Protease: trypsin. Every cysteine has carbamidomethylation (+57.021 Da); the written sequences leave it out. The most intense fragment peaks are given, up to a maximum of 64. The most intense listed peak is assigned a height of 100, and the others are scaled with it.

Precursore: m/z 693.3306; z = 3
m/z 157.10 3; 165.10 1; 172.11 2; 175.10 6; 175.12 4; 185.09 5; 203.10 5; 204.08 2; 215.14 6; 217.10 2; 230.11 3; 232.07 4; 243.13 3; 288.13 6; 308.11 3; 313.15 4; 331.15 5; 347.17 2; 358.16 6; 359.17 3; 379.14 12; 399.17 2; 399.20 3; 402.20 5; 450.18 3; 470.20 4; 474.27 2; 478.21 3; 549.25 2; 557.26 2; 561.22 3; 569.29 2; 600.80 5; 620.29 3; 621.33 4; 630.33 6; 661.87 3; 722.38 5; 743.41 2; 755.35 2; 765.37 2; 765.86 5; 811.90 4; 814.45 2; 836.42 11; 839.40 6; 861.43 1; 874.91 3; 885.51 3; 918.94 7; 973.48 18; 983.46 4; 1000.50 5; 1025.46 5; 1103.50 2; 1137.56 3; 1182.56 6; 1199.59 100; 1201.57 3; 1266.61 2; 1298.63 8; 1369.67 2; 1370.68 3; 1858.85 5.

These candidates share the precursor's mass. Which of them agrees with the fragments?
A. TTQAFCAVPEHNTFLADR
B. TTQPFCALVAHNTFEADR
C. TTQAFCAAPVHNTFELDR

Option A: TTQAFCAVPEHNTFLADR. b and y ions that find a matching peak: 12 for A, 2 for B and 6 for C.

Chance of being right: 99%
Labelled peaks: 175.10 -> a2 | 175.12 -> y1 | 185.09 -> b2-H2O | 203.10 -> b2 | 204.08 -> CA-CO internal | 230.11 -> TQ internal | 232.07 -> CA internal | 308.11 -> FC internal | 313.15 -> b3-H2O | 347.17 -> QAF internal | 379.14 -> AFC internal | 402.20 -> b4 | 450.18 -> AFCA internal | 474.27 -> y4 | 478.21 -> FCAV internal | 621.33 -> y5 | 722.38 -> y6 | 765.37 -> y13^2 | 836.42 -> y7 | 973.48 -> y8 | 1182.56 -> y10-NH3 | 1199.59 -> y10 | 1298.63 -> y11 | 1369.67 -> y12 | 1858.85 -> y16-NH3